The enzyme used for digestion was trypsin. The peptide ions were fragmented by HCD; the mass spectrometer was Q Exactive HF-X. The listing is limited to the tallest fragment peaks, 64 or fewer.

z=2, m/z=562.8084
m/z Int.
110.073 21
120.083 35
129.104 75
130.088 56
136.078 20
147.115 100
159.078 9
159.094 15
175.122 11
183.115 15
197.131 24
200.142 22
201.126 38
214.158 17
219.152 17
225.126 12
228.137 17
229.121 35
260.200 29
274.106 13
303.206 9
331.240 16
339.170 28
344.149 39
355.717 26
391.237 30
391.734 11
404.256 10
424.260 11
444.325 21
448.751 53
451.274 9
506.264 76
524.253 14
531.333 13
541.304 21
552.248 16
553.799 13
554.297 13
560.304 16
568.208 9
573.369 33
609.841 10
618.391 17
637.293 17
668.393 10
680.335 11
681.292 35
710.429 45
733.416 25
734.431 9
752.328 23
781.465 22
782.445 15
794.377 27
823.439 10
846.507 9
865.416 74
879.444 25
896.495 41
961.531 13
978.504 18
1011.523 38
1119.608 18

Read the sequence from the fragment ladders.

The neutral mass of the precursor (m/z 562.8084, 2+) is 1123.602 Da.

y ladder as read from the C-terminus, with water plus a proton (19.018) as the base:
y1 147.115: +128.097 = K
y2 260.200: +113.085 = L/I
y3 331.240: +71.040 = A
y4 444.325: +113.085 = L/I
y5 573.369: +129.044 = E
y6 710.429: +137.060 = H
y7 781.465: +71.036 = A
y8 896.495: +115.030 = D
y9 1011.523: +115.028 = D
MH+ minus the last y ion: 113.09 = L/I

b ladder, starting at 1.007 for a proton, read from the N-terminus:
b2 229.121: +228.114 = tentatively D + L/I, or E + V, order unknown
b3 344.149: +115.028 = D
b5 552.248: +208.099 = tentatively A + H, order unknown
b6 681.292: +129.044 = E
b7 794.377: +113.085 = L/I
b8 865.416: +71.039 = A
b9 978.504: +113.088 = L/I
Subtract the last b ion from the whole peptide (MH+, less water): 128.09 = K

Matched peptide: LDDAHELALK. Calculated mass: 1123.587 Da. The steps do not tell L from I, so the letters chosen there are not shown by the ladders.

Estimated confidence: very strong
Labelled peaks:
- y1, 147.115
- y2, 260.200
- y3, 331.240
- y4, 444.325
- y5, 573.369
- y6, 710.429
- y6 2+, 355.717
- y7, 781.465
- y7 2+, 391.237
- y8, 896.495
- y8 2+, 448.751
- y9, 1011.523
- y9 2+, 506.264
- b2, 229.121
- b3, 344.149
- b5, 552.248
- b6, 681.292
- b7, 794.377
- b8, 865.416
- b9, 978.504
- y1-H2O, 129.104
- y1-NH3, 130.088
- a2, 201.126
- a5, 524.253
- p-H2O 2+, 553.799
- p-NH3 2+, 554.297
- H immonium, 110.073